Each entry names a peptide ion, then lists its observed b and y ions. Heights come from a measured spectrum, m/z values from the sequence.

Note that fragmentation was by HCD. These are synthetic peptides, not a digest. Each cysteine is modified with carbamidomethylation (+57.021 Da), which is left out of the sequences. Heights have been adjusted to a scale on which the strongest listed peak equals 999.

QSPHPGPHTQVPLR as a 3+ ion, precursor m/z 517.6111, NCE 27
175.119 60 y1
216.098 120 b2
357.219 40 y6^2
385.256 120 y3
450.210 20 b4
470.225 10 b9^2
474.275 50 y8^2
484.324 100 y4
502.785 70 y9^2
551.312 999 y10^2
612.383 120 y5
619.841 70 y11^2
668.368 519 y12^2
711.884 60 y13^2
713.430 110 y6
1004.564 20 y9
1101.616 90 y10

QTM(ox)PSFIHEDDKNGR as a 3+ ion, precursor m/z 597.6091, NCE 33
175.119 60 y1
230.114 90 b2
232.140 30 y2
295.156 40 y5^2
346.183 60 y3
352.670 10 y6^2
377.149 20 b3
417.191 30 y7^2
474.278 190 y4
485.720 330 y8^2
542.263 110 y9^2
589.305 150 y5
615.797 150 y10^2
659.313 180 y11^2
704.332 220 y6
707.839 999 y12^2
781.357 90 y13^2
831.881 40 y14^2
833.375 300 y7
970.434 300 y8
1083.518 60 y9
1230.586 20 y10

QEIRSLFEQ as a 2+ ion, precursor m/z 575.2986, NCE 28
147.076 999 y1
258.108 849 b2
276.119 210 y2
364.208 30 b6^2
423.187 160 y3
437.743 40 b7^2
502.264 100 b8^2
527.294 60 b4
614.326 30 b5
623.304 30 y5
727.410 290 b6
779.405 170 y6
874.478 659 b7
892.489 370 y7
1003.521 819 b8
1021.531 60 y8

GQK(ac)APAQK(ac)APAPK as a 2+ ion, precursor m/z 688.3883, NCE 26
186.087 40 b2
244.166 60 y2
356.193 430 b3
412.255 110 y4
427.230 270 b4
475.277 90 y9^2
483.293 60 y5
510.795 20 y10^2
595.848 100 y11^2
653.398 40 y6
723.378 10 b7
781.457 30 y7
852.494 20 y8
893.484 20 b8
949.547 999 y9
964.521 40 b9
1020.584 300 y10
1132.611 20 b11
1190.689 80 y11

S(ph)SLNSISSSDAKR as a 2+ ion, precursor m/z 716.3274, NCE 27
175.119 70 y1
255.038 20 b2
303.214 20 y2
374.251 90 y3
475.749 30 y9^2
482.165 20 b4
489.278 20 y4
532.770 80 y10^2
576.310 80 y5
589.312 110 y11^2
663.342 210 y6
750.374 999 y7
863.458 270 y8
950.490 330 y9
1064.533 250 y10

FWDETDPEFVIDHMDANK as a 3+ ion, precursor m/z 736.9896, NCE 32
147.113 200 y1
261.156 100 y2
332.193 170 y3
334.155 360 b2
358.163 60 y6^2
447.220 130 y4
449.182 150 b3
521.753 40 y9^2
578.260 140 y5
595.287 70 y10^2
708.335 999 y12^2
715.319 300 y6
765.848 150 y13^2
816.372 120 y14^2
880.893 60 y15^2
938.407 280 y16^2
943.430 490 y8
1042.499 310 y9
1189.567 220 y10
1318.610 80 y11
1415.662 420 y12
1530.689 60 y13
1631.737 30 y14

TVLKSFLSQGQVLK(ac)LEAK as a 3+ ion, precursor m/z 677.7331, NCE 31
147.113 130 y1
201.123 400 b2
218.150 170 y2
314.207 40 b3
347.193 140 y3
372.237 60 y6^2
460.277 290 y4
595.332 40 b11^2
630.382 490 y5
676.403 180 b6
678.398 150 y12^2
743.466 999 y6
786.461 40 b14^2
789.487 230 b7
842.535 649 y7
876.519 100 b8
907.525 100 b16^2
916.038 170 y16^2
970.593 120 y8
1004.578 50 b9
1027.615 460 y9
1061.599 60 b10
1189.658 110 b11

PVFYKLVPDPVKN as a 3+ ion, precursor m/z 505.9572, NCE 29
133.061 160 y1
197.128 569 b2
229.142 110 y4^2
261.156 470 y2
335.182 709 y6^2
344.197 210 b3
360.224 70 y3
374.723 120 b6^2
384.716 70 y7^2
424.257 320 b7^2
457.277 999 y4
505.306 120 y9^2
507.260 120 b4
530.297 120 b9^2
572.304 100 y5
578.824 60 b10^2
635.355 260 b5
660.372 220 y11^2
669.357 999 y6
709.906 140 y12^2
748.439 320 b6
768.425 180 y7
847.508 250 b7
881.509 160 y8
1059.587 120 b9

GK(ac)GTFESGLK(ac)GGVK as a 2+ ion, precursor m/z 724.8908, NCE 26
147.113 70 y1
228.134 619 b2
246.181 20 y2
285.156 210 b3
303.203 40 y3
360.224 270 y4
386.203 150 b4
530.330 160 y5
532.293 20 y10^2
533.272 60 b5
611.327 40 y12^2
643.414 50 y6
651.838 50 b13^2
662.314 50 b6
696.380 70 y13^2
700.435 250 y7
749.346 20 b7
787.467 539 y8
916.510 470 y9
919.452 30 b9
1063.578 519 y10
1089.557 40 b10
1146.579 30 b11
1164.626 220 y11
1221.647 999 y12
1302.669 30 b13

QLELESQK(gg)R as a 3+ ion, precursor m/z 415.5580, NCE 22
175.119 320 y1
209.132 20 y2^2
242.150 110 b2
273.161 70 y3^2
316.677 579 y4^2
381.199 260 y5^2
417.257 999 y2
437.741 509 y6^2
484.277 150 b4
502.262 260 y7^2
535.777 50 b8^2
545.315 380 y3
558.804 90 y8^2
613.319 130 b5
632.347 719 y4
700.351 40 b6
761.390 180 y5
874.474 40 y6